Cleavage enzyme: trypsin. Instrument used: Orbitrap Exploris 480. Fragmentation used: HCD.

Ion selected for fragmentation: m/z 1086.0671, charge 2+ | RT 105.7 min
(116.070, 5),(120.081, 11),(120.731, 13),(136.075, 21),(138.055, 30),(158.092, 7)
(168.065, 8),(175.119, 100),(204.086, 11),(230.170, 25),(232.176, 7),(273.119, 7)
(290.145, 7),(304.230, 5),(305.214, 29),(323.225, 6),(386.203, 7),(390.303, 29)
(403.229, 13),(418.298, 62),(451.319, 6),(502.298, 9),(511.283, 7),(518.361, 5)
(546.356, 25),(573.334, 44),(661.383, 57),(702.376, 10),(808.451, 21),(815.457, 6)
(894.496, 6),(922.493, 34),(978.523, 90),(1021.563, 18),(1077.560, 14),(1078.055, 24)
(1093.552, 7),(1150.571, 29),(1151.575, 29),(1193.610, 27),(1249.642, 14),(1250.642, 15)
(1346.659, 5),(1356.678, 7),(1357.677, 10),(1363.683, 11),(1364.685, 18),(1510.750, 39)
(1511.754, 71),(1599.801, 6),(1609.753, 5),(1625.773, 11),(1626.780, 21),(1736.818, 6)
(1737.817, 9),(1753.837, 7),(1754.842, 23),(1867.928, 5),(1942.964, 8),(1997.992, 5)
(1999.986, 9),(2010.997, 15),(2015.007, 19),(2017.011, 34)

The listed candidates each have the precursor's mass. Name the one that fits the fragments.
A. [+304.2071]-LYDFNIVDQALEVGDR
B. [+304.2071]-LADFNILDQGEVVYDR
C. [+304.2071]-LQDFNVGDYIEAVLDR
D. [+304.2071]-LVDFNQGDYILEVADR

C: [+304.2071]-LQDFNVGDYIEAVLDR. Matches (b and y ions) = 4 for A, 4 for B, 23 for C and 12 for D.

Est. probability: 99%
Fragment ions: [(175.119, "y(1)"), (290.145, "y(2)"), (403.229, "y(3)"), (502.298, "y(4)"), (573.334, "y(5)"), (702.376, "y(6)"), (815.457, "y(7)"), (978.523, "y(8)"), (1093.552, "y(9)"), (1150.571, "y(10)"), (1249.642, "y(11)"), (1363.683, "y(12)"), (1510.750, "y(13)"), (1625.773, "y(14)"), (1753.837, "y(15)"), (418.298, "b(1)"), (546.356, "b(2)"), (661.383, "b(3)"), (808.451, "b(4)"), (922.493, "b(5)"), (1021.563, "b(6)"), (1193.610, "b(8)"), (1356.678, "b(9)"), (158.092, "y(1)-NH3"), (273.119, "y(2)-NH3"), (386.203, "y(3)-NH3"), (1346.659, "y(12)-NH3"), (1736.818, "y(15)-NH3"), (390.303, "a(1)"), (518.361, "a(2)"), (894.496, "a(5)"), (1077.560, "prec-NH3++"), (120.081, "immonium F"), (136.075, "immonium Y"), (305.214, "cleaved tag"), (1078.055, "prec-NH3++ iso1"), (1151.575, "y(10) iso1"), (1250.642, "y(11) iso1"), (1357.677, "b(9) iso1"), (1364.685, "y(12) iso1"), (1511.754, "y(13) iso1"), (1626.780, "y(14) iso1"), (1737.817, "y(15)-NH3 iso1")]